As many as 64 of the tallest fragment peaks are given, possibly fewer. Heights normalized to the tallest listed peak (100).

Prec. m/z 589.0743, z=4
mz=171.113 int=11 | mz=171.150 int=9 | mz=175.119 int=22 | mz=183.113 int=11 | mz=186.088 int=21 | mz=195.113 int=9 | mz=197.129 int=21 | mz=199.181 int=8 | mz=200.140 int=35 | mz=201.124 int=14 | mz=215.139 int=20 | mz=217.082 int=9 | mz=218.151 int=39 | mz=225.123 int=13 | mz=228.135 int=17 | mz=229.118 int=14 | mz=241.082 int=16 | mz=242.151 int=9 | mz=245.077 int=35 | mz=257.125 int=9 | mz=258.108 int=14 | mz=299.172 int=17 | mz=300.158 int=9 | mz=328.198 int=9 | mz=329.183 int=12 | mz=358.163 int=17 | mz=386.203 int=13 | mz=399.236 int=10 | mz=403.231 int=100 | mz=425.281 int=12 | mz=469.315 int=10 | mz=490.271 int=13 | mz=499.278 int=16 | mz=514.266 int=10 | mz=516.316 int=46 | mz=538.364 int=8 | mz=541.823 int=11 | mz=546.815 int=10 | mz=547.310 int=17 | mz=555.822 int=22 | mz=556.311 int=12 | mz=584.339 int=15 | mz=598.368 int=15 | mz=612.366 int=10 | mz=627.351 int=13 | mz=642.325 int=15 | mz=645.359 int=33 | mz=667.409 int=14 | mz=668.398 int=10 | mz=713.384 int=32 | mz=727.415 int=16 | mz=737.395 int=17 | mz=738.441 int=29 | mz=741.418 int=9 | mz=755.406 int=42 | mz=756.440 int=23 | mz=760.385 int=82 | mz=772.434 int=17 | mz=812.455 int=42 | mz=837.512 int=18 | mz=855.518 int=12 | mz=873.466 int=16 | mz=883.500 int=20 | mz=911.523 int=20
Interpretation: ELRDQLKNILQELDEIGQAK
Confidence: 99%
Other candidates: none in contention
Modifications: none | Mass error: +1.4 ppm | Bonds covered: 14 of 19 | From protein: Putative TonB-dependent receptor (NITMOv2_0554, A0A0K2G7T3) | Position in protein: 69-88 | Organism: Nitrospira moscoviensis | Observed mass: 2352.268 Da | Residues whose order the peaks leave open: E1-R3, Q11-E12, G17-Q18, A19-K20
Marked peaks: 218.151 y2+ | 403.231 y4+ | 516.316 y5+ | 645.359 y6+ | 760.385 y7+ | 873.466 y8+ | 399.236 b3+ | 514.266 b4+ | 642.325 b5+ | 755.406 b6+ | 883.500 b7+ | 499.278 b8++ | 555.822 b9++ | 612.366 b10++ | 200.140 y2-H2O+ | 201.124 y2-NH3+ | 328.198 y3-H2O+ | 329.183 y3-NH3+ | 386.203 y4-NH3+ | 627.351 y6-H2O+ | 225.123 b2-H2O+ | 737.395 b6-H2O+ | 490.271 b8-H2O++ | 546.815 b9-H2O++ | 547.310 b9-NH3++ | 215.139 a2+ | 727.415 a6+ | 171.113 IG internal | 186.088 GQ internal | 217.082 DE-CO internal | 228.135 NI internal | 229.118 LD internal | 242.151 QL internal | 245.077 DE internal | 257.125 GQA internal | 258.108 QE internal | 299.172 IGQ internal | 300.158 EIG internal | 358.163 ELD internal | 469.315 LKNI internal

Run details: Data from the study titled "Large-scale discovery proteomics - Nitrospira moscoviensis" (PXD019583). In terms of species, the sample is from Nitrospira moscoviensis. The sample: strain: M-1; genome: NZ_CP011801.1; material: cells; medium: NOB mineral salts medium with nitrite; setting: membrane bioreactor, steady state; extract: membrane protein fraction (DDM solubilised). Enzymatic digestion was performed using trypsin. The instrument used was Q Exactive.